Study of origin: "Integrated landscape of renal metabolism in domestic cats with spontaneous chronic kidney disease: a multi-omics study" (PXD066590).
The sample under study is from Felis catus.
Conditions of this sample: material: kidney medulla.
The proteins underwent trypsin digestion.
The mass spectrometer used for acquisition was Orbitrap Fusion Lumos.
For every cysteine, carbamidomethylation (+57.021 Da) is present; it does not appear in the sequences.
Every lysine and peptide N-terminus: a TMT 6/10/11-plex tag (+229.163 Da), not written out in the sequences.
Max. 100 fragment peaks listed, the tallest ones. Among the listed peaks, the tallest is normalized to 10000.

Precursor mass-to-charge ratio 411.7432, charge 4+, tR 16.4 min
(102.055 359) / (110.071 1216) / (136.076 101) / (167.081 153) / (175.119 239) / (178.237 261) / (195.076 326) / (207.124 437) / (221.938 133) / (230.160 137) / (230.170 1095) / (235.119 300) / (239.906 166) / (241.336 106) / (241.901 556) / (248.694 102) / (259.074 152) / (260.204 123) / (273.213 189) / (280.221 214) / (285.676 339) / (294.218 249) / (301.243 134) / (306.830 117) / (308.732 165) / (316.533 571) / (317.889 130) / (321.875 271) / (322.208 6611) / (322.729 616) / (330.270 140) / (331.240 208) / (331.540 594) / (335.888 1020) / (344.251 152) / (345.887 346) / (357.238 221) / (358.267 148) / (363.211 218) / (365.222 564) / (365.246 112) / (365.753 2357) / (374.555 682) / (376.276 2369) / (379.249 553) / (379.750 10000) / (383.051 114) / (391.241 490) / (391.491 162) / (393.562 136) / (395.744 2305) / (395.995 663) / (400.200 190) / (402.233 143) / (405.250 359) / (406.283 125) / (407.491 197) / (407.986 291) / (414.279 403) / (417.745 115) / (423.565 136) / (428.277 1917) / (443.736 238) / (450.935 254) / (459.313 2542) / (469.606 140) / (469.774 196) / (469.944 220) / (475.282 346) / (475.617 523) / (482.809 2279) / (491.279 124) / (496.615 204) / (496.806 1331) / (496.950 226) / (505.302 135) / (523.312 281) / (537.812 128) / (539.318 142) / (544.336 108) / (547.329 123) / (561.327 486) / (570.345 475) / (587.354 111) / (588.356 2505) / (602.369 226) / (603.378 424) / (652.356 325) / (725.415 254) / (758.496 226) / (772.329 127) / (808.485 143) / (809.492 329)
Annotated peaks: imm(E) 102.055; imm(H) 110.071; intact tag 230.170; b1(2+) 294.218; b2(2+) 322.729; b5(3+) 331.540; y1-H2O 358.267; b6(3+) 374.555; y1 376.276; b3(2+) 379.750; precursor-CH4SO(4+) 395.744; precursor-CH4SO(4+) isotope 395.995; precursor-NH3(4+) 407.491; b7(3+) 423.565; b4(2+) 428.277; y5(2+) 443.736; y2-CH4SO 459.313; b5(2+) 496.806; y2-H2O 505.302; y2 523.312; b6(2+) 561.327; y3-CH4SO 588.356; y3 652.356; y4-CH4SO 725.415; b3 758.496
Candidates: {"KGNPHEM[Oxidation]K": "99%"}
Mods: oxidation on M7; Theoretical neutral mass: 1642.9433 Da; Precursor mass error: +0.2 ppm; Taxon: Felis catus